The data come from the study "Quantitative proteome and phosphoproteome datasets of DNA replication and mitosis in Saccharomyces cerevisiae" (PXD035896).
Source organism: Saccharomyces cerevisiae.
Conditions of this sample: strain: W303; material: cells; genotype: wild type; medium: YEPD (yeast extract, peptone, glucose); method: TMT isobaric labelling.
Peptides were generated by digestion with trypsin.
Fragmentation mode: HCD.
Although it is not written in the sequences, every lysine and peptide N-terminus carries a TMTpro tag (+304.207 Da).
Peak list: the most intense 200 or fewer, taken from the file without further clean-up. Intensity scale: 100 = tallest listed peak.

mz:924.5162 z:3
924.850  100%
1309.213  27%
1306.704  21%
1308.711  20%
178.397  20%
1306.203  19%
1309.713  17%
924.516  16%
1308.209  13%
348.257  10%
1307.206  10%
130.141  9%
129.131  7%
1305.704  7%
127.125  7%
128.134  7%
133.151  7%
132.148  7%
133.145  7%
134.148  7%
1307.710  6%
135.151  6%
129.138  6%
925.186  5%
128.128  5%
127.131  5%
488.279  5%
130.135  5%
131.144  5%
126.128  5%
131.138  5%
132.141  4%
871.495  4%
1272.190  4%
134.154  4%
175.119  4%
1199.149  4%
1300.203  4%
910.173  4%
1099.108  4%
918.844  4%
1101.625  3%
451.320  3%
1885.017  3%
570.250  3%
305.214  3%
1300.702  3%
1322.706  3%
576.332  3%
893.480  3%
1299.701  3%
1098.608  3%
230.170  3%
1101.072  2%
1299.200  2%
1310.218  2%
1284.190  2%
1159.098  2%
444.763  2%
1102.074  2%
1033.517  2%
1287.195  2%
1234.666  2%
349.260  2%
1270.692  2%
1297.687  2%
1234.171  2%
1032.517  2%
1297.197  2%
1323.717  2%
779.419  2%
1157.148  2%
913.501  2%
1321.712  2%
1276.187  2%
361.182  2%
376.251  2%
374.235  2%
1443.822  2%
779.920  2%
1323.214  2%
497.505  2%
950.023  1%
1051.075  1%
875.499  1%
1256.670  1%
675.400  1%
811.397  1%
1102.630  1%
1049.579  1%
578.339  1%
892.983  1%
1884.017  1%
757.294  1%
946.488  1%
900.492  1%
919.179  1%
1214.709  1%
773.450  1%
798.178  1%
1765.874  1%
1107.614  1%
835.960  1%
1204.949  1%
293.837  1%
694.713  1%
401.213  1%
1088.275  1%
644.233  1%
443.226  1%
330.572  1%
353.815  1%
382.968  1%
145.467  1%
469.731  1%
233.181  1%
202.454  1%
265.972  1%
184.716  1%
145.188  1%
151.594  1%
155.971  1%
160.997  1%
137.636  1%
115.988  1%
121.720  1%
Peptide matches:
  AAEVGRPQSQQTINLTTLVVGER, probability 0.99
Mass error: +0.2 ppm
Bond coverage: 11 of 22
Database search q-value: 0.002
From protein: Large ribosomal subunit protein uL1m (MRPL1, Q04599)
Location: 86-108
Organism: Saccharomyces cerevisiae
Peaks accounted for: 175.119 -> y1 | 361.182 -> y3 | 773.450 -> y7 | 1101.625 -> y10 | 1214.709 -> y11 | 1443.822 -> y13 | 1884.017 -> y17 | 1098.608 -> y20^2 | 376.251 -> b1 | 576.332 -> b3 | 675.400 -> b4 | 444.763 -> b6^2 | 779.419 -> b12^2 | 835.960 -> b13^2 | 892.983 -> b14^2 | 443.226 -> y4-NH3 | 871.495 -> b6-NH3 | 348.257 -> a1 | 918.844 -> precursor-NH3^3 | 924.516 -> precursor^3 | 305.214 -> intact tag | 126.128 -> reporter | 127.125 -> reporter | 127.131 -> reporter | 128.128 -> reporter | 128.134 -> reporter | 129.131 -> reporter | 129.138 -> reporter | 130.135 -> reporter | 130.141 -> reporter | 131.138 -> reporter | 131.144 -> reporter | 132.141 -> reporter | 132.148 -> reporter | 133.145 -> reporter | 133.151 -> reporter | 134.148 -> reporter | 134.154 -> reporter | 135.151 -> reporter | 349.260 -> a1 M+1 | 779.920 -> b12^2 M+1 | 893.480 -> b14^2 M+1 | 919.179 -> precursor-NH3^3 M+1 | 1099.108 -> y20^2 M+1 | 1102.630 -> y10 M+1 | 1885.017 -> y17 M+1